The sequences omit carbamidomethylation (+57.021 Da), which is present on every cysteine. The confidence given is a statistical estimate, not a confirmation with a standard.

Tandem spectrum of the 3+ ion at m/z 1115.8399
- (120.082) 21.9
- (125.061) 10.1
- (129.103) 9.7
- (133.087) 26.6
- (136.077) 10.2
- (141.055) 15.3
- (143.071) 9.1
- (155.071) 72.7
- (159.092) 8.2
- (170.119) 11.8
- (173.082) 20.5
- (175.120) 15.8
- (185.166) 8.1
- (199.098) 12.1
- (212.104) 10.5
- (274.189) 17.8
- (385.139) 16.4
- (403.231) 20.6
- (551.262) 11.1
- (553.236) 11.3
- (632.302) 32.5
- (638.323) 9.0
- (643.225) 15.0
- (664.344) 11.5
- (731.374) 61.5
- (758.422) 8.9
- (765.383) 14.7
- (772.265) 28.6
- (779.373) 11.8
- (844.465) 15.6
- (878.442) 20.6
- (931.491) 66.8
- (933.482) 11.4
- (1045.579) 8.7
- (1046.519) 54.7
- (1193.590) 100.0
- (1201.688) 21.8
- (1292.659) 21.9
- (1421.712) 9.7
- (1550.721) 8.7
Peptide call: LYEM(ox)LVGESPFPGDDEEEVFDSIVNDEVR
Certainty: 50%
Not ruled out: IYEM(ox)LVGESPFPGDDEEEVFDSIVNDEVR, probability 50%
Neutral mass: 3344.498 Da
Fragment annotation (best match):
* 120.082 = immonium F
* 136.077 = immonium Y
* 175.120 = y(1)
* 274.189 = y(2)
* 385.139 = internal-PGDD
* 403.231 = y(3)
* 553.236 = b(4)
* 632.302 = y(5)
* 638.323 = y(11)-NH3^2
* 643.225 = internal-PGDDEE
* 731.374 = y(6)
* 765.383 = b(6)
* 844.465 = y(7)
* 931.491 = y(8)
* 1046.519 = y(9)
* 1193.590 = y(10)
* 1292.659 = y(11)
* 1421.712 = y(12)

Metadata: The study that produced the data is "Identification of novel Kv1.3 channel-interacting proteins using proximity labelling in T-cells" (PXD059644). Species sampled: Homo sapiens. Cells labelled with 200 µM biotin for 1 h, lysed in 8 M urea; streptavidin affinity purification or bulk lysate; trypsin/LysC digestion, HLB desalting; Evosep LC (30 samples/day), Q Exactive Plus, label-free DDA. Sample details: strain: Jurkat clone E6-1; material: cells; medium: RPMI-1640 with 10% FBS. Protease: trypsin. Peaks come from MaxQuant's processed lists, in which most multiply charged fragments are given as 1+.